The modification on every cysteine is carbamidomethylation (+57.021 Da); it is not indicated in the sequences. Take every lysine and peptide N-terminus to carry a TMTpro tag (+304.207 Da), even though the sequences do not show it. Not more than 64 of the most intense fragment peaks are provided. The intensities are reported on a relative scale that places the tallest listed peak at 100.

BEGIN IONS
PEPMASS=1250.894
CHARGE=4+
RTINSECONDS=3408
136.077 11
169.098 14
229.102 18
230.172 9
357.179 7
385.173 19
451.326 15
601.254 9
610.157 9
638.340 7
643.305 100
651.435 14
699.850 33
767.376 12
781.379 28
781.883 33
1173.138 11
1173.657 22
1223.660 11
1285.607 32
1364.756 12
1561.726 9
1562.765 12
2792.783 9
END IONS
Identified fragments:
451.326,y1
651.435,y3
1285.607,b8
643.305,b8(2+)
699.850,b9(2+)
1561.726,b10
781.379,b10(2+)
169.098,int(PA)
229.102,int(PM)
357.179,int(TPGT)
385.173,int(PGTE)
136.077,immonium Y
781.883,b10(2+) 13C
Sequence: RSDSYQEDIYPMTPGTEPALTPDEWLGGINRDPVLMSLK (0.60) / none of these (0.40)

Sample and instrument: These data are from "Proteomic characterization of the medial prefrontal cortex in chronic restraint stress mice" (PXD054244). Taxon: Mus musculus. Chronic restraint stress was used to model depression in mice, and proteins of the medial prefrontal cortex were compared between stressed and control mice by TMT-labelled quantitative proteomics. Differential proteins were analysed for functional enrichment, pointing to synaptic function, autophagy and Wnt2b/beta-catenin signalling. Enzymatic digestion was performed using trypsin. Instrument for these spectra: Orbitrap Fusion Lumos.